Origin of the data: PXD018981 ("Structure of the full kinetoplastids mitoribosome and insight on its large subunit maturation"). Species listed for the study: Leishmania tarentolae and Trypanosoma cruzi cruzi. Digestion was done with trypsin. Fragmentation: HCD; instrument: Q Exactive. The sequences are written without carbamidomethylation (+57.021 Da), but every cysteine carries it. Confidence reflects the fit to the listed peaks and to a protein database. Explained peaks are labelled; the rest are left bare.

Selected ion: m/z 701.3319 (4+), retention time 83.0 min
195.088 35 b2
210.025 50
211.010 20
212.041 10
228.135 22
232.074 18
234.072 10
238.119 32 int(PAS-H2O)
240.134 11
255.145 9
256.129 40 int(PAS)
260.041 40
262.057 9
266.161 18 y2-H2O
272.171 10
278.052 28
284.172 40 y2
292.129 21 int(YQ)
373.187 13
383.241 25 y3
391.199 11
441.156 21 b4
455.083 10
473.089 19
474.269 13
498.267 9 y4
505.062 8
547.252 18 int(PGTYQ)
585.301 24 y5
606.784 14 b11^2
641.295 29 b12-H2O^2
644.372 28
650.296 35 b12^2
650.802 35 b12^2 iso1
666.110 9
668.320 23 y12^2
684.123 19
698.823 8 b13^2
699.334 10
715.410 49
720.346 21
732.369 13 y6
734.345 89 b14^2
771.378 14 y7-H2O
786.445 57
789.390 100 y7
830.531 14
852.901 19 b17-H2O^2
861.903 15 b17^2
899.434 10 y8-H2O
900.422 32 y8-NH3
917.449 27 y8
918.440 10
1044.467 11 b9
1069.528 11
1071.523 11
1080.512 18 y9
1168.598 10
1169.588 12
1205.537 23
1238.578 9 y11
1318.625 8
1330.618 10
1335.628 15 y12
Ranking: {"HGMDYQGRVPASPAPGTYQGFSDVHK": "99%"}
Chemical formula: C123H180N36O38S; Error: +0.2 ppm; Bond coverage: 16 of 25; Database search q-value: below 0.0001; From protein: Uncharacterized protein (LtaPh_2807600, A0A640KKH6); Residues: 68-93; Species: Leishmania tarentolae; Residues the ladder does not order: H1-G2, M3-D4, Y5-V9, P10-A11, G16-T17, H25-K26
Another precursor seems to contribute: LSDTSRDGSATNIAAGLTTPR [z=3] - y2 = 272.171, y4 = 474.269, y6 = 644.372, y7 = 715.410, y8 = 786.445, b12 = 1205.537, b13 = 1318.625